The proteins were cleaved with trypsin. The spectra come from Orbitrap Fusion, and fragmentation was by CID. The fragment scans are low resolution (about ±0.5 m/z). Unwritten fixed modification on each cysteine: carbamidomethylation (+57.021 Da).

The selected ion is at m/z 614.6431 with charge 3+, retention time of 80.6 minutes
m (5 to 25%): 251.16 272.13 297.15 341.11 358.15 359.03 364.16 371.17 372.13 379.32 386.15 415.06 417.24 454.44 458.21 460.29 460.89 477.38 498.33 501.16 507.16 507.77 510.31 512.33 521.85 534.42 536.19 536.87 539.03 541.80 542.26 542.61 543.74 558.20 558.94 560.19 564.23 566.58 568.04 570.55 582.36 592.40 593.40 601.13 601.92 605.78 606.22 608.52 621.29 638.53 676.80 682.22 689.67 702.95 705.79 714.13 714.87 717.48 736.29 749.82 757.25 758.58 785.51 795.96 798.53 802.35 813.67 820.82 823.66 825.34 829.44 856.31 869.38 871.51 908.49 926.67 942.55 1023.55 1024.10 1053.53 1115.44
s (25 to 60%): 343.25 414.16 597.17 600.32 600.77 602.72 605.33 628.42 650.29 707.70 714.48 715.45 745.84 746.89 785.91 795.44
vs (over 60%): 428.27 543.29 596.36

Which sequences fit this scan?
SGLEQDKIDEIADGVPR, almost certain, 99%

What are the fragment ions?
m/z 272.13: y2
m/z 371.17: y3
m/z 428.27: y4
m/z 543.29: y5
m/z 650.29: b12²⁺
m/z 707.70: b13²⁺
m/z 785.91: b15²⁺
m/z 856.31: y8
m/z 871.51: b8
m/z 1115.44: b10

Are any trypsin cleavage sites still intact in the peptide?
1: after K7.

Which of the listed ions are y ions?
y2, y3, y4, y5 and y8.